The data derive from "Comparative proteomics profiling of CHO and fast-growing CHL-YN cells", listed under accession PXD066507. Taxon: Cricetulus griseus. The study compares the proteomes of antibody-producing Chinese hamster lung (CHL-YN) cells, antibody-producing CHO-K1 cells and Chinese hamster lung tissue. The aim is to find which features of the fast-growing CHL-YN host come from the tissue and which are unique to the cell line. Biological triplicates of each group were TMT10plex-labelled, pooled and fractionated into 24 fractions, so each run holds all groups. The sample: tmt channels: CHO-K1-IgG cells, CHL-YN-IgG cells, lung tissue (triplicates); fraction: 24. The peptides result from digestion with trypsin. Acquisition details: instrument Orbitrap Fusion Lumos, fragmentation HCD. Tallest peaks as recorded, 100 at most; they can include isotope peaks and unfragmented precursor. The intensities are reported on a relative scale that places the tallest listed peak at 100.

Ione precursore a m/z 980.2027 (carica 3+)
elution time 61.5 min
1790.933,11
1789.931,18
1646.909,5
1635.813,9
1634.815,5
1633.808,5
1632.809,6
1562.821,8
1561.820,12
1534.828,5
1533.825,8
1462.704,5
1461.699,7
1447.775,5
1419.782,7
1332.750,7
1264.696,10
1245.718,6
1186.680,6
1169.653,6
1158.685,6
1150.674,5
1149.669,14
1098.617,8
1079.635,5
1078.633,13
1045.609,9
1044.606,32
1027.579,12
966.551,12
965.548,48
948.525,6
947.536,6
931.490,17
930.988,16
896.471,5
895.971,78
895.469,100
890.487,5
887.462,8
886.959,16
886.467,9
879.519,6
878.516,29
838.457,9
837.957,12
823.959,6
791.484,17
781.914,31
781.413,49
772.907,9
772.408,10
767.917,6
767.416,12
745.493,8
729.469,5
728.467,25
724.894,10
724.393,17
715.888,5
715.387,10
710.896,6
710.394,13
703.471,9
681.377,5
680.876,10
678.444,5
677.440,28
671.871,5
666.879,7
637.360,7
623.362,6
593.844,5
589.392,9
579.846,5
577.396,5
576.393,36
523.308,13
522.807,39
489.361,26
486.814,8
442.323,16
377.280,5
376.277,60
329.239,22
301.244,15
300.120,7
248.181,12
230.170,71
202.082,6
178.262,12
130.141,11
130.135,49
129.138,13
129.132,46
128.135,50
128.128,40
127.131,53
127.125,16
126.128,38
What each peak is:
y_1	376.28
y_2	489.36
y_3	576.39
y_4	677.44
y_5	791.48
y_6	878.52
y_7	965.55
y_8	1078.63
y_9	1149.67
y_10	1264.70
b_1	329.24
b_2	442.32
b_3	589.39
b_4	745.49
b_7	1044.61
b_7++	522.81
b_9	1186.68
b_9++	593.84
b_10++	637.36
b_11++	680.88
b_12	1447.78
b_12++	724.39
b_13	1561.82
b_13++	781.41
b_14++	837.96
b_15	1789.93
b_15++	895.47
b_16++	930.99
y_7-H2O	947.54
y_7-NH3	948.53
b_4-NH3	728.47
b_7-NH3	1027.58
b_8-NH3	1098.62
b_9-NH3	1169.65
b_11-H2O++	671.87
b_12-H2O++	715.39
b_13-H2O++	772.41
b_15-H2O++	886.47
b_15-NH3++	886.96
a_1	301.24
a_9	1158.69
a_12	1419.78
a_13	1533.83
int(SN)	202.08
int(PSD)	300.12
whole tag	230.17
reporter ion	126.13
reporter ion	127.13
reporter ion	127.13
reporter ion	128.13
reporter ion	128.14
reporter ion	129.13
reporter ion	129.14
reporter ion	130.14
reporter ion	130.14
y_1 isotope	377.28
b_7++ isotope	523.31
y_3 isotope	577.40
y_4 isotope	678.44
b_11++ isotope	681.38
b_12-H2O++ isotope	715.89
b_12++ isotope	724.89
b_4-NH3 isotope	729.47
b_13-H2O++ isotope	772.91
b_13++ isotope	781.91
b_14++ isotope	838.46
y_6 isotope	879.52
b_15-NH3++ isotope	887.46
b_15++ isotope	895.97
b_15++ 2nd isotope	896.47
b_16++ isotope	931.49
y_7 isotope	966.55
b_7 isotope	1045.61
y_8 isotope	1079.64
y_9 isotope	1150.67
a_13 isotope	1534.83
b_13 isotope	1562.82
b_15 isotope	1790.93
First choice: (tmt)-VLFRPSDAASSSNLDALSSNTSLK(tmt)
Match probability: 99%
PTMs: a TMT 6/10/11-plex tag on the N-terminus and a TMT 6/10/11-plex tag on K24; Molecular formula: C121[13C]8H214N32[15N]2O43; Calculated mass: 2937.5813 Da; Mass error: +1.7 ppm; Bond coverage: 20 of 23; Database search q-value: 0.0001